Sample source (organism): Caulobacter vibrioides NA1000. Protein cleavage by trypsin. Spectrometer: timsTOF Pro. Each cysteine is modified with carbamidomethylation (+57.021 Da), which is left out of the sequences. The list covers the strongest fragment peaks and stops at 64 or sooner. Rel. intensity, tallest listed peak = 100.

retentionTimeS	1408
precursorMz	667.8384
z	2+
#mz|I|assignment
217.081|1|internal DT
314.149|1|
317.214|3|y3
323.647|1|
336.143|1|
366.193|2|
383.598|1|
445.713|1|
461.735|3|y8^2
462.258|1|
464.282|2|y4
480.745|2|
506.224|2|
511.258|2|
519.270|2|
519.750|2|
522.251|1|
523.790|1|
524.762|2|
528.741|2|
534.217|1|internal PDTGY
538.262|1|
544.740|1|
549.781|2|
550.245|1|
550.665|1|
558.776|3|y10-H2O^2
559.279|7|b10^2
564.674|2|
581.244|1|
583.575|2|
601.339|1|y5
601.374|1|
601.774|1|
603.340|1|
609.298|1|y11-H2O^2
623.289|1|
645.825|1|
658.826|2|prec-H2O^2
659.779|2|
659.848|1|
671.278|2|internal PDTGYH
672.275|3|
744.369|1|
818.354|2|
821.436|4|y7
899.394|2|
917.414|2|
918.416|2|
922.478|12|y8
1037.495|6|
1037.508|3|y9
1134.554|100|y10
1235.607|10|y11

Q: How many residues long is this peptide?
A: Number of residues: 12.

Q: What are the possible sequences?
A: VTPDTGYHFVAK [secure, 99%]

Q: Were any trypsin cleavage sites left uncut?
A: It has none.

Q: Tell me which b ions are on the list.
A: b10.

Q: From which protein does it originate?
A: FAD-dependent dehydrogenase (CCNA_01490, A0A0H3C7H0), residues 79 to 90.

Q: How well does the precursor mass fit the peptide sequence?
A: Computed m/z 667.8406, giving -3.3 ppm error.